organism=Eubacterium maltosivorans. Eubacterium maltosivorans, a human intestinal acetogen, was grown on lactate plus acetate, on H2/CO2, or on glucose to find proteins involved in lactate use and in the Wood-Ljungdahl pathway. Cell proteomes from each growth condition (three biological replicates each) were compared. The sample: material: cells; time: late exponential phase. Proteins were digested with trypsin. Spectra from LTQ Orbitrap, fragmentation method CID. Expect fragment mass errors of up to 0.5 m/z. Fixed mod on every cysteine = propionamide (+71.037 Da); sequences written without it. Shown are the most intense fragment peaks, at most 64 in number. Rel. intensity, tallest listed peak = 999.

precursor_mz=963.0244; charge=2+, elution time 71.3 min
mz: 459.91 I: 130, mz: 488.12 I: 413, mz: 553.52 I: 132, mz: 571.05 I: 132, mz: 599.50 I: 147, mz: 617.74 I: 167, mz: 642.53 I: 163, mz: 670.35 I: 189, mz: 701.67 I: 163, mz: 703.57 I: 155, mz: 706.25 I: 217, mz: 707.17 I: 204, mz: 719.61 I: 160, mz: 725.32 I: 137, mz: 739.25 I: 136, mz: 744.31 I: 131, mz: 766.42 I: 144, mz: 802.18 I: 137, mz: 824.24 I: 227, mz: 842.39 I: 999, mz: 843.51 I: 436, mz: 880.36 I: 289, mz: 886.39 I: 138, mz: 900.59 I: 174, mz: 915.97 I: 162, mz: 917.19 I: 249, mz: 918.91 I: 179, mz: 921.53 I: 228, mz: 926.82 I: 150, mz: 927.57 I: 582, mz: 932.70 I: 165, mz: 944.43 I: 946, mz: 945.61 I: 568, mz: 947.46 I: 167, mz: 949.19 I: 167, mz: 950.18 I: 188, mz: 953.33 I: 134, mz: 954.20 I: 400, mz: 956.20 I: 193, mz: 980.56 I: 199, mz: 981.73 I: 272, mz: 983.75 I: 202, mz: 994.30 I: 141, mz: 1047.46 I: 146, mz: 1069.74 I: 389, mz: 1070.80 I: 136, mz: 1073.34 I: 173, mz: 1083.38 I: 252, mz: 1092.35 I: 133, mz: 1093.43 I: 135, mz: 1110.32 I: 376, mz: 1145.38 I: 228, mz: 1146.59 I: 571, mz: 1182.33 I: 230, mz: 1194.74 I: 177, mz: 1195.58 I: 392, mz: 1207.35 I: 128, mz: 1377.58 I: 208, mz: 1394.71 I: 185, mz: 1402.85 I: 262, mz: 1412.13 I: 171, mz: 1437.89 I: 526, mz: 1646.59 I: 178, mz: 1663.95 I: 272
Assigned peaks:
* 488.12 = y4
* 571.05 = b6
* 642.53 = y11++ or b7
* 706.25 = y13++
* 725.32 = b8-H2O
* 842.39 = y7
* 843.51 = y7 isotope
* 954.20 = precursor-H2O++
* 1069.74 = y9
* 1070.80 = y9 isotope
* 1083.38 = b11
* 1394.71 = y13-NH3
* 1437.89 = b14
* 1663.95 = b16
Peptide call: TLVAEGATLNLPKEPESR - 0.99
Modifications: none
Monoisotopic mass: 1924.0266 Da
Error: +4.0 ppm
Intensity explained: 29%
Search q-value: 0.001
From protein: Protein translocase subunit SecA (secA, A0A4P9CCC2)
Residues: 679-696
Species: Eubacterium maltosivorans
Observed mass: 1924.034 Da
Stretches of unproven order: T1-E5, A7-L9, N10-L11, P12-E14, P15-E16, S17-R18